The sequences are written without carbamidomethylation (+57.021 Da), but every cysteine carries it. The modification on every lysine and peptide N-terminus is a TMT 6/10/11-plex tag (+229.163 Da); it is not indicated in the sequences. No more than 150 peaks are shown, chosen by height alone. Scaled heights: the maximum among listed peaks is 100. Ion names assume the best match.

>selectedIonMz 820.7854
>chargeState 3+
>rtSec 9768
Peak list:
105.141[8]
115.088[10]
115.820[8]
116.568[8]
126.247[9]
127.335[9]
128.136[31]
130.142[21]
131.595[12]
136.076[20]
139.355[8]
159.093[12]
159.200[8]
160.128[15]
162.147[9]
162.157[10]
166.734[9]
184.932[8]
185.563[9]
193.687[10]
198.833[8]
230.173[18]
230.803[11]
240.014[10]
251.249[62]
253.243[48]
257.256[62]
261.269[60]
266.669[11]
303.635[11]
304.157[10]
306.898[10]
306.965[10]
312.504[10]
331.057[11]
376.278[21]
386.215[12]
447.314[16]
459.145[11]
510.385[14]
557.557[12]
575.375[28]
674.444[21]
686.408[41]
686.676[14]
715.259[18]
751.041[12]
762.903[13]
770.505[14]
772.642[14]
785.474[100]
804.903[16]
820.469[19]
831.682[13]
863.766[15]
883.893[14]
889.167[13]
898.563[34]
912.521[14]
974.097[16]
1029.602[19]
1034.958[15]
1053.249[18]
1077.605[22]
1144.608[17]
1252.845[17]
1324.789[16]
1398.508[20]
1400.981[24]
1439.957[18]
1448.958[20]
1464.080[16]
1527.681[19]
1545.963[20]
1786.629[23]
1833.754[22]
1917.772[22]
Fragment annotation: 376.278 y1, 447.314 y2, 575.375 y3, 674.444 y4, 1144.608 y8, 686.408 b5, 785.474 b6, 898.563 b7, 1029.602 b8, 230.173 tag ion, 128.136 tag reporter, 130.142 tag reporter
Possible identities:
  QAGTVVLMLSSPEEDVQAK 99%
Modified residues: only the fixed ones | Elemental formula: C101[13C]8H184N24[15N]2O35S | Monoisotopic mass: 2459.3347 Da | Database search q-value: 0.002 | Source protein: Uncharacterized protein (MGAL_10B077751, A0A8B6DVR6) | Location: 65-83 | Precursor neutral mass: 2459.334 Da | Order taken from the database: Q1-V5, L9-S11, P12-D15

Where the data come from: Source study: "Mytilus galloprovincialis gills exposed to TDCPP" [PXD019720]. Sampled organism(s): Mytilus galloprovincialis. Recorded for this sample: run type: fraction series; material: gills; mixed conditions: control, solvent control (acetone) and TDCPP 10 µg/L at 7 and 28 days; extract: high pH reversed-phase peptide fraction; fraction: fraction 4. Proteolytic enzyme: trypsin. Mass spectrometer used: LTQ Orbitrap Elite.